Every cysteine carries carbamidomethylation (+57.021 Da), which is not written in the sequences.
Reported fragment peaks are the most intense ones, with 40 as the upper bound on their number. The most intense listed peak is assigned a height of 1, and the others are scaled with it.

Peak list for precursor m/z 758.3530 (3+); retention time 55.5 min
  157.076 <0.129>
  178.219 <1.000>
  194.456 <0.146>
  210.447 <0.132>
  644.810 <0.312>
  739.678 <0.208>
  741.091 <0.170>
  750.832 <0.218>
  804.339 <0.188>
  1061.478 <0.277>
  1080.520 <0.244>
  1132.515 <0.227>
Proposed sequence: [Gln->pyro-Glu]-QK[GG]GSYLTHEASGLDEQGEAR [toss-up]
Neutral mass: 2272.037 Da
Peak assignments: 804.339 is y7+; 1061.478 is y10+; 1132.515 is y11+

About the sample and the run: The sample analysed here came from Homo sapiens. Recorded for this sample: strain: HEK293T; material: cells; genotype: mysterin ATPase mutant (K2426A/K2775A) overexpression; extract: K-ε-GG ubiquitin remnant peptide enrichment. Proteins were digested with trypsin. MS instrument: Orbitrap Fusion Lumos | fragmentation: HCD.